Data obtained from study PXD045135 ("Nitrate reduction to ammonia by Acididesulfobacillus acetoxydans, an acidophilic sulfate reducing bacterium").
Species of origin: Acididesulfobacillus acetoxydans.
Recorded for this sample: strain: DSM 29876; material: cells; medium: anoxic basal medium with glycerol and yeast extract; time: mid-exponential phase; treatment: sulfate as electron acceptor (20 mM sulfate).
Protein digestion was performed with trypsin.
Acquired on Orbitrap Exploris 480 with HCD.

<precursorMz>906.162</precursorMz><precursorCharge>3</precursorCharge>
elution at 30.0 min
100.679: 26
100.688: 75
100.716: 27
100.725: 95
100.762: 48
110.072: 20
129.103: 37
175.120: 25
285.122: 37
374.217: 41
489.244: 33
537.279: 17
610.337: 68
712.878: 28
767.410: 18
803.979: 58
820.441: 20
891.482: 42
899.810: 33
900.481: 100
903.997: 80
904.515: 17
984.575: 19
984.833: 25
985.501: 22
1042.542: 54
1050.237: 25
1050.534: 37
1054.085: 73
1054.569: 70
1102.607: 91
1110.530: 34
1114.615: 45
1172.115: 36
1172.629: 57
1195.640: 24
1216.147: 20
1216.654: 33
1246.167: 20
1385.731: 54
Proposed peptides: {"RALGPDFLLVTPGIRPPGSAPDDQAR": "60%", "something unlisted": "40%"}
Observed mass: 2715.464 Da
Annotation:
  175.120 y1
  374.217 y3
  489.244 y4
  1110.530 y11
  767.410 y15²⁺
  1054.085 y20²⁺
  610.337 b6
  803.979 b15²⁺
  1114.615 b22²⁺
  1172.115 b23²⁺
  900.481 p-NH3³⁺